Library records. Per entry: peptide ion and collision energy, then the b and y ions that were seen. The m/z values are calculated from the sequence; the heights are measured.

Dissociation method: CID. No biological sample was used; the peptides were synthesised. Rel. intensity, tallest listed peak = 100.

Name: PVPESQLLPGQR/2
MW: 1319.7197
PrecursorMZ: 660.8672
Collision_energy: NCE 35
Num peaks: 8
457.252 24 y4
562.807 100 y10^2+
570.336 5 y5
683.420 3 y6
751.398 3 b7
864.483 16 b8
898.510 3 y8
1124.606 16 y10

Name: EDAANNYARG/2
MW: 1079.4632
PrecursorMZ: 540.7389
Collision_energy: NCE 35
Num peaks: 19
232.140 41 y2
245.077 12 b2
303.178 72 y3
316.114 10 b3
347.667 3 y6^2+
383.186 11 y7^2+
387.151 9 b4
418.704 19 y8^2+
466.241 89 y4
476.218 8 y9^2+
501.194 8 b5
503.223 21 b9^2+
580.284 91 y5
615.237 5 b6
694.327 100 y6
765.364 35 y7
778.300 5 b7
836.401 26 y8
849.337 3 b8

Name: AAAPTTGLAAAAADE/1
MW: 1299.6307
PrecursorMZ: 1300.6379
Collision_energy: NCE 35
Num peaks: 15
513.267 3 b6
618.273 3 y7
683.372 38 b8
731.357 4 y8
754.409 60 b9
788.378 5 y9
825.446 61 b10
889.426 5 y10
896.484 100 b11
967.521 92 b12
1038.558 57 b13
1087.527 68 y12
1153.585 53 b14
1158.564 41 y13
1229.601 3 y14

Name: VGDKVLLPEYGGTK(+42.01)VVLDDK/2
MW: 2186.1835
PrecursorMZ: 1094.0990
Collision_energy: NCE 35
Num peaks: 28
400.219 2 b4
490.251 2 y4
499.287 5 b5
589.319 3 y5
612.372 7 b6
688.388 1 y6
725.456 50 b7
849.477 1 b16^2+
858.493 1 y7
951.551 4 b9
958.541 5 y17^2+
963.533 2 b18^2+
1016.562 4 y9
1021.046 2 b19^2+
1073.584 6 y10
1114.614 3 b10
1171.636 1 b11
1236.647 6 y11
1365.690 1 y12
1462.742 100 y13
1499.810 2 b14
1575.826 14 y14
1598.879 7 b15
1688.911 10 y15
1697.947 4 b16
1787.979 2 y16
1811.031 2 b17
1926.058 3 b18

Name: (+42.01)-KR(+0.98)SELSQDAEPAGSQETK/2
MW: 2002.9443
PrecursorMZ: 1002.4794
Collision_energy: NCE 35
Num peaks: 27
328.198 1 b2
505.262 2 y4
509.246 2 y10^2+
544.273 1 b4
592.294 5 y5
649.315 6 y6
657.357 3 b5
817.405 100 y8
838.884 2 y16^2+
872.447 3 b7
878.903 1 b16^2+
929.427 3 b17^2+
946.448 9 y9
987.474 18 b8
1017.485 33 y10
1058.511 3 b9
1132.512 20 y11
1187.554 23 b10
1260.570 9 y12
1347.602 12 y13
1355.644 2 b12
1412.665 3 b13
1460.686 8 y14
1499.697 4 b14
1589.729 2 y15
1676.761 22 y16
1756.798 3 b16

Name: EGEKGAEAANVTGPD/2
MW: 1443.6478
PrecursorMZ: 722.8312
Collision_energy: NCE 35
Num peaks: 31
231.098 45 y2
288.119 49 y3
316.114 3 b3
351.159 2 b7^2+
389.167 73 y4
422.196 3 b9^2+
444.209 8 b4
479.217 4 b10^2+
488.235 25 y5
501.230 4 b5
528.751 6 b11^2+
565.278 9 y12^2+
572.267 24 b6
602.278 98 y6
607.786 23 b13^2+
629.799 4 y13^2+
656.312 71 b14^2+
658.310 34 y14^2+
673.315 61 y7
701.310 60 b7
744.352 34 y8
772.347 25 b8
843.384 59 b9
873.395 19 y9
944.432 5 y10
957.427 31 b10
1001.453 7 y11
1056.496 100 b11
1129.548 3 y12
1157.543 71 b12
1214.565 71 b13

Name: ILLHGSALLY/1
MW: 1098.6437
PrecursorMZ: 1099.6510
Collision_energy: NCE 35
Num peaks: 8
477.318 5 b4
534.340 4 b5
621.372 4 b6
692.409 29 b7
760.399 13 y7
805.493 68 b8
873.483 9 y8
918.577 100 b9

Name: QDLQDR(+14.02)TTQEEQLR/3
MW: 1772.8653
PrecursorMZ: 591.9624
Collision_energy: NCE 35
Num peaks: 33
175.119 5 y1
244.093 8 b2
273.156 2 y4^2+
288.203 10 y2
337.677 3 y5^2+
357.177 14 b3
385.693 3 b6^2+
401.706 18 y6^2+
416.262 25 y3
436.217 3 b7^2+
452.230 17 y7^2+
485.235 7 b4
486.741 7 b8^2+
502.754 9 y8^2+
545.304 47 y4
550.770 8 b9^2+
587.812 43 y9^2+
600.262 2 b5
615.291 5 b10^2+
645.326 100 y10^2+
674.347 79 y5
679.813 6 b11^2+
709.355 71 y11^2+
743.842 2 b12^2+
765.897 100 y12^2+
770.379 4 b6
800.384 4 b13^2+
802.405 67 y6
823.411 21 y13^2+
871.427 2 b7
903.453 12 y7
972.474 2 b8
1004.501 5 y8

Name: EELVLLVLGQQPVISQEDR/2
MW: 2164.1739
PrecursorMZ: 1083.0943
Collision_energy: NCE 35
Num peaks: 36
372.177 2 b3
419.188 3 y3
471.245 2 b4
547.247 5 y4
584.329 5 b5
600.304 1 y10^2+
628.815 3 y11^2+
634.279 44 y5
685.357 3 y12^2+
697.413 14 b6
747.363 16 y6
791.433 3 y14^2+
796.482 30 b7
846.432 5 y7
847.975 6 y15^2+
897.510 8 y16^2+
909.566 29 b8
943.484 100 y8
954.052 7 y17^2+
966.587 20 b9
1018.573 10 y18^2+
1071.543 24 y9
1094.646 10 b10
1199.601 39 y10
1222.704 48 b11
1256.623 75 y11
1319.757 5 b12
1369.707 31 y12
1418.825 6 b13
1468.775 11 y13
1531.909 16 b14
1581.859 4 y14
1618.941 2 b15
1694.944 4 y15
1876.043 1 b17
1991.070 2 b18

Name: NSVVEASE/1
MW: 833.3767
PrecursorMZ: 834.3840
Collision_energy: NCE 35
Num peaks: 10
301.151 27 b3
306.130 4 y3
400.219 27 b4
435.172 23 y4
529.262 36 b5
534.241 40 y5
600.299 100 b6
633.309 11 y6
687.331 80 b7
720.341 4 y7

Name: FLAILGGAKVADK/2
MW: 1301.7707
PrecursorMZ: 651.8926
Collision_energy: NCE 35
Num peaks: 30
261.160 23 b2
262.140 6 y2
332.197 31 b3
333.177 11 y3
344.703 1 y7^2+
373.214 3 y8^2+
429.756 13 y9^2+
432.245 7 y4
436.274 1 b9^2+
445.281 24 b4
486.298 10 y10^2+
521.326 3 b11^2+
521.816 48 y11^2+
558.365 12 b5
560.340 9 y5
578.840 11 b12^2+
615.386 14 b6
631.377 17 y6
672.408 3 b7
688.399 19 y7
743.445 6 b8
745.420 100 y8
858.504 76 y9
871.540 6 b9
970.608 8 b10
971.588 21 y10
1041.646 9 b11
1042.625 23 y11
1155.710 6 y12
1156.672 17 b12